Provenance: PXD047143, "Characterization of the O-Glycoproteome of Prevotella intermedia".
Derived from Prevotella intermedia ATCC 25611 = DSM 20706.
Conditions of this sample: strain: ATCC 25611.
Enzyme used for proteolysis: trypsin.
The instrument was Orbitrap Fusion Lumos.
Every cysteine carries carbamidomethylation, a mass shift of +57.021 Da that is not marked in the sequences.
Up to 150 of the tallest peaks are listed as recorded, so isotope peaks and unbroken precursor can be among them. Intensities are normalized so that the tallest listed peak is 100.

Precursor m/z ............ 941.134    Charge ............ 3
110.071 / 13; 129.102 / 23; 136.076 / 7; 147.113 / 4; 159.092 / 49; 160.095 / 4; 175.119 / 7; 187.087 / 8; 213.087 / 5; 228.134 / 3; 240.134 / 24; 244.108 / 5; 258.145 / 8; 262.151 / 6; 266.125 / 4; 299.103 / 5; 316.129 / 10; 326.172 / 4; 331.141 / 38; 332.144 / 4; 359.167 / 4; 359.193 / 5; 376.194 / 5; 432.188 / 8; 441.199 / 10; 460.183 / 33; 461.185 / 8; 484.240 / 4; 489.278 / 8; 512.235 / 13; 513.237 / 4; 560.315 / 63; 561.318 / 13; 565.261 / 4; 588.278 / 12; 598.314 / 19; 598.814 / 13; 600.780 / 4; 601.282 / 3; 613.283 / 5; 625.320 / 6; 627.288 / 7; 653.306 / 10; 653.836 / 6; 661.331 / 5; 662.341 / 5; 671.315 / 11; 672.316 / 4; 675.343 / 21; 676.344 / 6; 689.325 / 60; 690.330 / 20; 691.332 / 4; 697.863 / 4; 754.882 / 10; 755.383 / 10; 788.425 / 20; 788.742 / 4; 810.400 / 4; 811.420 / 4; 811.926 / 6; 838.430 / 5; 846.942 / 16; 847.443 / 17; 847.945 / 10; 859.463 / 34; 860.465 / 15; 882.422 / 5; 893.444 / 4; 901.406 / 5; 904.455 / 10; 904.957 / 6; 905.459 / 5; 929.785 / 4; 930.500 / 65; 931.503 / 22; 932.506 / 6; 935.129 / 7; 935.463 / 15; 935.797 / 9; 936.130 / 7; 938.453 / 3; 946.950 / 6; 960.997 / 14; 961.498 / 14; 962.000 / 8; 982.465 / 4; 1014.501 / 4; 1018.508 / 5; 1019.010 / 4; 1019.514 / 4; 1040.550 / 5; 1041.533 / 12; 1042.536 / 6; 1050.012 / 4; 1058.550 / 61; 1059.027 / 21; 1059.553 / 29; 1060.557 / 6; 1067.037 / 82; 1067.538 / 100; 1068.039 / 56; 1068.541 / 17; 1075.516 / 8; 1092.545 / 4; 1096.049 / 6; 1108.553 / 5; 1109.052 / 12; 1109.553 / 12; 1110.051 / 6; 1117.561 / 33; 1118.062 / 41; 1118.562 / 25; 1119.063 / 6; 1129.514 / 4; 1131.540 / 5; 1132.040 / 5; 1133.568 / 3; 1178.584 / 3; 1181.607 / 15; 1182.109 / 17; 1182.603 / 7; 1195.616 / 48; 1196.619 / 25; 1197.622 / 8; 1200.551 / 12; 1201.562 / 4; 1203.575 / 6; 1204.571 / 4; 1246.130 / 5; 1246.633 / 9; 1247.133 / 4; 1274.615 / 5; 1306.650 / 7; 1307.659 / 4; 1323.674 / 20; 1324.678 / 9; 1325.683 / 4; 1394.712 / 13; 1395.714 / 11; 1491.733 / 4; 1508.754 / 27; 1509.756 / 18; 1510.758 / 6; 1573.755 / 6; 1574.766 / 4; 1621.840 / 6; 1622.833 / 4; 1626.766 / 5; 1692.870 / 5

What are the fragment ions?
175.12 is y1 +R | 262.15 is y2 +S | 376.19 is y3 +N | 489.28 is y4 +L | 560.32 is y5 +A | 675.34 is y6 +D | 788.43 is y7 +L | 859.46 is y8 +A | 930.50 is y9 +A | 1058.55 is y10 +Q | 1195.62 is y11 +H | 598.31 is y11++ | 1323.67 is y12 +Q | 1394.71 is y13 +A | 697.86 is y13++ | 1508.75 is y14 +N | 754.88 is y14++ | 1621.84 is y15 +I | 811.42 is y15++ | 1692.87 is y16 +A | 846.94 is y16++ | 904.46 is y17++ +D | 961.00 is y18++ +L | 1018.51 is y19++ +D | 1067.04 is y20++ +P | 1117.56 is y21++ +T | 1181.61 is y22++ +K | 1246.13 is y23++ +E | 331.14 is b3 +SGW | 460.18 is b4 +E | 588.28 is b5 +K | 689.33 is b6 +T | 901.41 is b8 +PD | 1129.51 is b10 +LD | 565.26 is b10++ | 1200.55 is b11 +A | 600.78 is b11++ | 1626.77 is b15 | 882.42 is b16++ +H | 1131.54 is b21++ | 359.17 is y3-NH3 | 1040.55 is y10-H2O | 1041.53 is y10-NH3 | 1178.58 is y11-NH3 | 1306.65 is y12-NH3 | 1491.73 is y14-NH3 | 838.43 is y16-NH3++ | 1108.55 is y21-H2O++ | 1109.05 is y21-NH3++ | 671.32 is b6-H2O | 432.19 is a4 | 661.33 is a6 | 935.13 is parent-H2O+++ | 935.46 is parent-NH3+++ | 213.09 is internal PD | 228.13 is internal IN | 240.13 is internal EK-H2O | 244.11 is internal GW | 258.15 is internal EK | 266.13 is internal QH | 316.13 is internal WE | 326.17 is internal PDL | 359.19 is internal EKT | 441.20 is internal PDLD | 512.24 is internal PDLDA | 625.32 is internal PDLDAI | 110.07 is immonium H | 159.09 is immonium W | 160.10 is immonium W 13C | 332.14 is b3 13C | 461.19 is b4 13C | 513.24 is internal PDLDA 13C | 561.32 is y5 13C | 598.81 is y11++ 13C | 601.28 is b11++ 13C | 672.32 is b6-H2O 13C | 676.34 is y6 13C | 690.33 is b6 13C | 691.33 is b6 13C2 | 755.38 is y14++ 13C | 811.93 is y15++ 13C | 847.44 is y16++ 13C | 847.95 is y16++ 13C2 | 860.47 is y8 13C | 904.96 is y17++ 13C | 905.46 is y17++ 13C2 | 931.50 is y9 13C | 932.51 is y9 13C2 | 935.80 is parent-NH3+++ 13C | 936.13 is parent-NH3+++ 13C2 | 961.50 is y18++ 13C | 962.00 is y18++ 13C2 | 1019.01 is y19++ 13C | 1019.51 is y19++ 13C2 | 1042.54 is y10-NH3 13C | 1059.55 is y10 13C | 1060.56 is y10 13C2 | 1067.54 is y20++ 13C | 1068.04 is y20++ 13C2 | 1068.54 is y20++ 13C3 | 1109.55 is y21-NH3++ 13C | 1110.05 is y21-NH3++ 13C2 | 1118.06 is y21++ 13C | 1118.56 is y21++ 13C2 | 1119.06 is y21++ 13C3 | 1132.04 is b21++ 13C | 1182.11 is y22++ 13C | 1182.60 is y22++ 13C2 | 1196.62 is y11 13C | 1197.62 is y11 13C2 | 1201.56 is b11 13C | 1246.63 is y23++ 13C | 1247.13 is y23++ 13C2 | 1307.66 is y12-NH3 13C | 1324.68 is y12 13C | 1325.68 is y12 13C2 | 1395.71 is y13 13C | 1509.76 is y14 13C | 1510.76 is y14 13C2 | 1622.83 is y15 13C

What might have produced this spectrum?
SGWEKTPDLDAINAQHQAALDALNSR (prob. 0.99)

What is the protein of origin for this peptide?
OmpA family protein (D2S45_03805, A0A3R7YM94), residues 219 to 244; number of other genes with the same peptide: 3.

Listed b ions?
b3, b4, b5, b6, b8, b10, b11, b15, b16 and b21.